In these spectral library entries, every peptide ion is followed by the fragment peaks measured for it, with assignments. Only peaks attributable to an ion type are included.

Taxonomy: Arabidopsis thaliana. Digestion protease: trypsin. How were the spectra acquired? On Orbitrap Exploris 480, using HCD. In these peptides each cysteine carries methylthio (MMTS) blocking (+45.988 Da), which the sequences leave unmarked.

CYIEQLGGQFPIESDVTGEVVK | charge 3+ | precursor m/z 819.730
120.081	100	Imm-F
129.103	14	y1-18
136.076	15	Imm-Y
147.113	28	y1
183.150	70	internal PI-28
211.145	42	internal PI
243.110	15	internal GGQ
243.135	14	internal IE
246.182	21	y2
285.073	59	a2
286.141	20	internal GEV
313.068	64	b2
340.188	17	internal PIE
356.194	15	internal QLGG
390.180	11	internal GGQF
426.154	16	b3
531.314	21	y5
555.197	14	b4
632.364	36	y6
636.841	39	y12^2
683.256	24	b5
731.431	23	y7
796.341	23	b6
846.463	15	y8
933.492	54	y9
1044.527	15	y10-18
1062.534	85	y10
1175.613	26	y11
1272.671	80	y12
Estimated probability: 99%

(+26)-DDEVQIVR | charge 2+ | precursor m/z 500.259
142.050	3	b1
157.109	2	y1-18
158.093	4	y1-17
175.119	37	y1
185.165	3	internal IV-28
213.160	2	internal IV
214.155	5	internal QI-28
217.082	2	internal DE-28
228.135	7	internal VQ
229.082	84	a2
239.067	3	b2-18
242.151	3	internal QI
245.077	3	internal DE
257.077	99	b2
257.162	9	y2-17
274.188	21	y2
307.704	1	y5^2
339.167	4	internal EVQ-18
341.219	5	internal VQI
357.178	3	internal EVQ
358.125	14	a3
368.110	14	b3-18
370.245	5	y3-17
386.120	59	b3
387.272	29	y3
457.194	2	a4
467.179	3	b4-18
470.261	2	internal EVQI
485.190	6	b4
497.320	10	y4-18
498.304	21	y4-17
515.331	100	y4
597.372	5	y5-17
613.248	1	b5
614.400	81	y5
725.433	14	y6-18
743.442	63	y6
858.469	2	y7
Estimated probability: 85%

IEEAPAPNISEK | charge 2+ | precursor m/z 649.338
129.103	2	y1-18
141.103	5	internal AP-28
147.113	3	y1
169.098	8	internal AP
173.093	3	internal EA-28
183.077	1	internal EA-18
201.088	4	internal EA
212.104	7	internal PN
215.140	49	a2
231.098	2	internal EE-28
240.135	1	internal APA
241.083	3	internal EE-18
243.135	67	b2
259.093	10	internal EE
276.155	1	y2
312.120	5	internal EEA-18
325.188	8	internal PNI
330.130	13	internal EEA
344.185	4	y6^2
354.168	2	b3-18
363.189	7	y3
372.178	33	b3
380.194	4	internal PAPN
396.225	1	internal APNI
412.220	3	internal PNIS
415.219	2	a4
428.233	16	y8^2
443.215	6	b4
463.752	2	y9^2
476.276	3	y4
493.278	8	internal PAPNI
541.264	3	internal PNISE
580.312	2	internal PAPNIS
590.318	2	y5
669.358	3	y6-18
670.345	3	y6-17
687.369	66	y6
740.393	1	y7-18
758.406	12	y7
837.448	3	y8-18
838.439	2	y8-17
855.460	100	y8
908.489	1	y9-18
926.497	21	y9
1037.529	7	y10-18
1055.540	21	y10
1166.574	2	y11-18
1184.583	6	y11
Estimated probability: 99%

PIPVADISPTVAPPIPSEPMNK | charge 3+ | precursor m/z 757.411
129.103	17	y1-18
130.087	6	y1-17
141.103	6	internal AP-28
147.113	15	y1
169.098	4	internal AP
169.134	6	internal PV-28
171.113	4	internal VA
181.098	12	internal PT-18
183.150	35	a2
195.113	4	internal PP
197.129	6	internal PV
199.109	5	internal PT
211.145	26	b2
244.130	3	y2-17
261.157	10	y2
266.151	3	internal APP
268.167	5	internal PVA
280.166	5	internal ISP-18
280.203	3	a3
296.125	3	internal PSE-18
298.177	4	internal ISP
308.198	19	b3
314.135	4	internal PSE
343.144	2	internal PMN
369.214	4	internal PTVA
383.193	22	internal PVAD
401.693	12	y7^2
407.266	4	b4
472.222	4	y4-17
478.303	5	b5
489.250	34	y4
496.279	14	internal PVADI
555.288	100	y10^2
575.319	4	b6-18
583.309	17	internal PVADIS
593.330	15	b6
621.325	22	internal PPIPSE
678.420	3	a7
705.330	5	y6
706.416	15	b7
775.435	6	b8-18
784.373	5	y7-18
785.354	4	y7-17
793.447	26	b8
802.378	80	y7
915.462	5	y8
973.540	20	b10-18
991.549	16	b10
995.496	3	y9-17
1012.515	35	y9
1072.605	3	b11-18
1090.608	5	b11
1091.564	3	y10-18
1092.546	4	y10-17
1109.568	88	y10
1161.655	9	b12
1180.614	8	y11
Estimated probability: 99%